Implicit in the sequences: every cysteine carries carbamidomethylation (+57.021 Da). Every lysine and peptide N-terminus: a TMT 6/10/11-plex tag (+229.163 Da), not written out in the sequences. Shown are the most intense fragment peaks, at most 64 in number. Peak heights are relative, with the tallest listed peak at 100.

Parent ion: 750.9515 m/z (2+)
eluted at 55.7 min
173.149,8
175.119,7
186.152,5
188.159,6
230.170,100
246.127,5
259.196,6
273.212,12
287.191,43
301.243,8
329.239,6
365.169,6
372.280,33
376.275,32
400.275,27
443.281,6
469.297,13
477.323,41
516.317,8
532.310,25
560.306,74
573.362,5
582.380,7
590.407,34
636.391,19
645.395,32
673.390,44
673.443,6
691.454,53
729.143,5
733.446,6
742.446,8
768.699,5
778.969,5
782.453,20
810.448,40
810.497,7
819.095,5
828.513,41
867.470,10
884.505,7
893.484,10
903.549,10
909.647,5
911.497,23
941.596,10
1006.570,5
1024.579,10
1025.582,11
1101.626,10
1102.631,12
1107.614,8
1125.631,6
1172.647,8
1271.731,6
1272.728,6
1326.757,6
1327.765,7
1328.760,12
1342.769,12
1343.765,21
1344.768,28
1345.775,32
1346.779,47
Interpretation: GICIHTLTK - very high, 99%
Calculated mass: 1499.8900 Da
Mass error: -1.0 ppm
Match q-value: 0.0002
Precursor neutral mass: 1499.888 Da
Residues whose order the peaks leave open: none
Interpreted peaks: 230.170 [intact tag], 560.306 [b(3)], 691.454 [y(4)], 673.390 [b(4)], 287.191 [b(1)], 477.323 [y(2)], 828.513 [y(5)], 810.448 [b(5)], 590.407 [y(3)], 372.280 [a(2)], 376.275 [y(1)], 645.395 [a(4)], 400.275 [b(2)], 532.310 [a(3)], 911.497 [b(6)], 782.453 [a(5)], 1102.631 [y(7) M+1], 1025.582 [b(7) M+1], 893.484 [b(6)-H2O], 1101.626 [y(7)], 941.596 [y(6)], 1024.579 [b(7)], 1107.614 [b(8)-H2O], 810.497 [y(5)-H2O], 673.443 [y(4)-H2O], 259.196 [a(1)], 1125.631 [b(8)], 1006.570 [b(7)-H2O]

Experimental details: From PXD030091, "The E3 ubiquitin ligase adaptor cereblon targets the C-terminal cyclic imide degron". Species in the dataset: Homo sapiens and Bos taurus. Sample conditions: strain: MM.1S; material: cells. Digest: trypsin. These are HCD spectra acquired on Orbitrap Fusion Lumos.